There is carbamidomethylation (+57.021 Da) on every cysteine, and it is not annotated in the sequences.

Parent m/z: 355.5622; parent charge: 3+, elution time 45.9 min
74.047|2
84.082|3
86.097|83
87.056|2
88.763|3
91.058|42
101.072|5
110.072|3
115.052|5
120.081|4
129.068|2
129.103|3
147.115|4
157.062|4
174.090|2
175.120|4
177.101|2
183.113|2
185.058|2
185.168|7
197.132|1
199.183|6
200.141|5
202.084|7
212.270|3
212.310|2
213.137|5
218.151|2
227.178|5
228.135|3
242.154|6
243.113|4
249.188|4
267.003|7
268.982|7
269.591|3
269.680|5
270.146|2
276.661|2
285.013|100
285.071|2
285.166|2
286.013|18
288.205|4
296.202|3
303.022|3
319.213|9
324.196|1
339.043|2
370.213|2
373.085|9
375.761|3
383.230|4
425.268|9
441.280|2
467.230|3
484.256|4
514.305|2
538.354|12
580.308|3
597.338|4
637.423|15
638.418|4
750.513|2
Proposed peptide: SNLIVLHLR
Confidence in the match: confident
Chemical formula: C48H85N15O12
Calculated monoisotopic mass: 1063.6502 Da
Intensity explained: 35%
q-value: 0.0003
Protein: DNA replication licensing factor MCM6 (MCM6, Q14566)
Protein positions: 724-732
Taxon: Homo sapiens
Residues whose order the peaks leave open: S1-N2
Identified fragments: 86.097 (Imm-L/I), 87.056 (Imm-N), 110.072 (Imm-H), 174.090 (a2), 175.120 (y1), 185.058 (b2-NH3), 202.084 (b2), 213.137 (y3²⁺), 269.680 (y4²⁺), 288.205 (y2), 319.213 (y5²⁺), 375.761 (y6²⁺), 425.268 (y3), 538.354 (y4), 637.423 (y5), 750.513 (y6)

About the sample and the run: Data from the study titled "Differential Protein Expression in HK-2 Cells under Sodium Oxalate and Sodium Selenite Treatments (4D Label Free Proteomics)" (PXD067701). Biological source: Homo sapiens. Sample conditions: strain: HK-2; material: cells. Proteolysis: trypsin. Mass spectrometer: Q Exactive. Fragmentation method: HCD.